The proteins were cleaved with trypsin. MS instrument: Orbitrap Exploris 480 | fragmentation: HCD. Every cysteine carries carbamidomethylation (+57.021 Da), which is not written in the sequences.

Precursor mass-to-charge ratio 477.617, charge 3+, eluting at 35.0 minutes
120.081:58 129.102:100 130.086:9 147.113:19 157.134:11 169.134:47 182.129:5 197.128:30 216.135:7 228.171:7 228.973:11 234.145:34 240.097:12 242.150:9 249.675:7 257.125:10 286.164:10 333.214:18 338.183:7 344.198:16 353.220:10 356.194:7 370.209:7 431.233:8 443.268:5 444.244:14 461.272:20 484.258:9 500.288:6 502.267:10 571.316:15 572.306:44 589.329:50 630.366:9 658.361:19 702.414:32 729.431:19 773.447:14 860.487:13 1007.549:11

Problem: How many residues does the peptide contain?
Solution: The peptide has 13 residues.

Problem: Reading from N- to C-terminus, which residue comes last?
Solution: Lysine, K.

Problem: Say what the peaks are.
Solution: 147.113 -> y1; 234.145 -> y2; 333.214 -> y3; 461.272 -> y4; 589.329 -> y5; 702.414 -> y6; 773.447 -> y7; 860.487 -> y8; 1007.549 -> y9; 228.171 -> b2; 729.431 -> b7; 129.102 -> y1-18; 130.086 -> y1-17; 216.135 -> y2-18; 444.244 -> y4-17; 571.316 -> y5-18; 572.306 -> y5-17; 286.164 -> y5-18^2; 169.134 -> int PV-28; 197.128 -> int PV; 242.150 -> int IQ; 257.125 -> int QQ; 344.198 -> int PVF; 356.194 -> int QQV; 370.209 -> int IQQ; 431.233 -> int PVFS; 502.267 -> int PVFSA; 120.081 -> imm. F

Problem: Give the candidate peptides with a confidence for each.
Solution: VKPVFSAIQQVSK
Match confidence: 0.99

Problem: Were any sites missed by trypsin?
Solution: Missed sites: 0.

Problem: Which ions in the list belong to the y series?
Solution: y1, y2, y3, y4, y5, y6, y7, y8 and y9.

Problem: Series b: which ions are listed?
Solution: b2 and b7.

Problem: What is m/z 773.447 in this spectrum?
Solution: Ion: y7. m/z: 773.447. Corresponds to the last 7 residues (AIQQVSK), charge 1+.